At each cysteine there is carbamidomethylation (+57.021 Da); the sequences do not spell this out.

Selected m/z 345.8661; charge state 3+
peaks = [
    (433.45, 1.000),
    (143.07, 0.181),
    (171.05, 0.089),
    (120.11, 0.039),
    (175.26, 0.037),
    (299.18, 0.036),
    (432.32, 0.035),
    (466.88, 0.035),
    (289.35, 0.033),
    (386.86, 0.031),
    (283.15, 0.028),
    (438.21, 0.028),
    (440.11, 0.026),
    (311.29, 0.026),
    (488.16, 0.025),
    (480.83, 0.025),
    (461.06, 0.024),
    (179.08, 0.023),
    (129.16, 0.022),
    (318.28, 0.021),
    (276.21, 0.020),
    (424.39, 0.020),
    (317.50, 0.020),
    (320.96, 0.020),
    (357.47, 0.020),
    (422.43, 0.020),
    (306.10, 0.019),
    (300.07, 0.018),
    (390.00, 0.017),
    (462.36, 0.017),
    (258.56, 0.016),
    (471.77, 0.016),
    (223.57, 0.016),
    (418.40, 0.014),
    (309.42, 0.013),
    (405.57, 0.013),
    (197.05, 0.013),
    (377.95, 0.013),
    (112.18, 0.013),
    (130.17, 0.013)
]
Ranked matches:
1. GLSVFKQEK, probability 80%
2. another sequence or form, probability 20%
Measured neutral mass: 1034.576 Da
Peak identities: 120.11 -> immonium F, 129.16 -> y1-H2O, 143.07 -> a2, 171.05 -> b2, 276.21 -> y2, 433.45 -> y7 2+

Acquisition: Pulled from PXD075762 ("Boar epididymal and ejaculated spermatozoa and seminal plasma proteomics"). Derived from Sus scrofa domesticus. Sample details: strain: Pietrain; material: epididymal spermatozoa; health: mature fertile; fraction: gel band 17; extract: SDS extraction, SDS-PAGE in-gel tryptic digest. The enzyme used for digestion was trypsin. Instrument used: LTQ Orbitrap Velos. Fragmentation used: CID. The fragment scans are low resolution (about ±0.5 m/z).